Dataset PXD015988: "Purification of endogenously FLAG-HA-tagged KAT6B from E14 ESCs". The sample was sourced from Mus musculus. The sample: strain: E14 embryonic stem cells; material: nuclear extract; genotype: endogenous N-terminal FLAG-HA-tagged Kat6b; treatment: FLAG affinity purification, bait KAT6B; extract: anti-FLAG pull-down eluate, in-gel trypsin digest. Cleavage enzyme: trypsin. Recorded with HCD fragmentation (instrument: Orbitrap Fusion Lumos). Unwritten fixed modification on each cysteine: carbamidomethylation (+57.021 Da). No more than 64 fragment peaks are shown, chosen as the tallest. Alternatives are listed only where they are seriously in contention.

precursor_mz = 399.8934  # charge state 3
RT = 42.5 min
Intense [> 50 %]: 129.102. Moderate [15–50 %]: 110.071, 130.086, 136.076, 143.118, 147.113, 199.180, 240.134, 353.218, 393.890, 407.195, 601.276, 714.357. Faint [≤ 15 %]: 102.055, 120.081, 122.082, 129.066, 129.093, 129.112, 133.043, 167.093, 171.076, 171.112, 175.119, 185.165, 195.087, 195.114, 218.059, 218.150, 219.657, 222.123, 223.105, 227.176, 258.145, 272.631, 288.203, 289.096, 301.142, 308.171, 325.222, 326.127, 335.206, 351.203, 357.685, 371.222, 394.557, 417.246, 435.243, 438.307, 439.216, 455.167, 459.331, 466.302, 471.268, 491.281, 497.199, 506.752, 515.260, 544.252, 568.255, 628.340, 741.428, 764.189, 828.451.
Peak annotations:
a1 102.055
H immonium 110.071
y1-H2O 129.102
y1-NH3 130.086
y1 147.113
b2-H2O 240.134
b2 258.145
y4^2 272.631
y5^2 301.142
int(LGH) 308.171
int(GHM) 326.127
b3-H2O 353.218
y6^2 357.685
b3 371.222
precursor-H2O^3 393.890
y3 407.195
int(GHME) 455.167
b4-H2O 466.302
y4 544.252
y5 601.276
y6 714.357
Assignment: EKLILGHMEK 99%
Modified residues: none | Formula: C53H92N14O15S | Explained intensity: 53% | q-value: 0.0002 | Protein's organism: Mus musculus